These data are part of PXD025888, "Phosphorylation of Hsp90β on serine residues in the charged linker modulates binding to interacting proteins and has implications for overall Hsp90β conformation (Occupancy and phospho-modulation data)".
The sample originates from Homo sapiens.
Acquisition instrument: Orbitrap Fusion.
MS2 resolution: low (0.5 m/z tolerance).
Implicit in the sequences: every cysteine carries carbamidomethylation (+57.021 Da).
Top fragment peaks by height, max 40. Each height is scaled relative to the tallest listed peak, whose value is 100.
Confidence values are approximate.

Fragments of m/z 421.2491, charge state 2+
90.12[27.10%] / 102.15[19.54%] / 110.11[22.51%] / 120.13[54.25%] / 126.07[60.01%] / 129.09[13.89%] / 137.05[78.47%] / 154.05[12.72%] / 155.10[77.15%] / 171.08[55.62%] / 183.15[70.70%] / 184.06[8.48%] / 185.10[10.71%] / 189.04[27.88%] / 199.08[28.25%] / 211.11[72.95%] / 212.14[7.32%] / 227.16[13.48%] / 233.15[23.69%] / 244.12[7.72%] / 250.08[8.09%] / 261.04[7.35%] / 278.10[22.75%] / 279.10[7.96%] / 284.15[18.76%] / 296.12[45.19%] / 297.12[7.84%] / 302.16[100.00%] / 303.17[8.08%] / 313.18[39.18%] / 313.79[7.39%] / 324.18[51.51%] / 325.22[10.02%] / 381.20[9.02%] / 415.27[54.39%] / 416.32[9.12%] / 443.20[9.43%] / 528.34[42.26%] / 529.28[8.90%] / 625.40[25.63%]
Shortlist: {"ESPLLFK(+8.01)": "high"}
Modified residues: a heavy SILAC label on K7 | Formula: C34[13C]6H64N6[15N]2O11 | Calculated mass: 840.4837 Da | Protein match: Moesin (MSN, P26038)
Fragment ions:
102.15	a1
120.13	Imm-F
137.05	y1-H2O
155.10	y1
189.04	a2
199.08	b2-H2O
284.15	y2-H2O
296.12	b3-H2O
302.16	y2
313.18	y5++
415.27	y3
416.32	y3 M+1
528.34	y4
529.28	y4 M+1
625.40	y5